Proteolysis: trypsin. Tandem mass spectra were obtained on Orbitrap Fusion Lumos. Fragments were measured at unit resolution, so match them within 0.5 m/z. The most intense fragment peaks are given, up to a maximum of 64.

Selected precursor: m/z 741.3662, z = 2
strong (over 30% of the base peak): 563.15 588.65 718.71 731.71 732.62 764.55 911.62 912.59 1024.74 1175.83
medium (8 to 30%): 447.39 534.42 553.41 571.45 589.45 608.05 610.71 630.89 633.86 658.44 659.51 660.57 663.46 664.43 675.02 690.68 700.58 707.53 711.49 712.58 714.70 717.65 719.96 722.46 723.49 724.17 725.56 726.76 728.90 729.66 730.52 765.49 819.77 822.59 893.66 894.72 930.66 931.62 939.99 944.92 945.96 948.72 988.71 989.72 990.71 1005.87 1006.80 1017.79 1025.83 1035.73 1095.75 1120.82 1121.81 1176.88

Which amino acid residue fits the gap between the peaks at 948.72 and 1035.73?
The match is serine (S): gap 87.01, residue mass 87.03.

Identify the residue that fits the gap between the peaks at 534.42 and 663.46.
The spacing of 129.04 matches glutamate (E), whose residue mass is 129.04.

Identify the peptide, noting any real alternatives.
GESLAIFTESGSQR
Conf.: 99%

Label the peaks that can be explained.
y4 = 447.39, y5 = 534.42, b6-H2O = 553.41, b6 = 571.45, y6 = 663.46, y6 isotope = 664.43, b7-H2O = 700.58, precursor-H2O++ = 732.62, y7 = 764.55, y7 isotope = 765.49, y8 = 911.62, y8 isotope = 912.59, b9-H2O = 930.66, b9-H2O isotope = 931.62, b9 = 948.72, y9 = 1024.74, y9 isotope = 1025.83, b10 = 1035.73, y10 = 1095.75

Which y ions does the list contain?
y4, y5, y6, y7, y8, y9 and y10.

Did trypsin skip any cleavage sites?
It has none.

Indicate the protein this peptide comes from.
Beta-galactosidase (SELMODRAFT_187747, D8TER1), residues 586 to 599; the same sequence is also encoded elsewhere (other genes: 1).

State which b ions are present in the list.
b6, b9 and b10.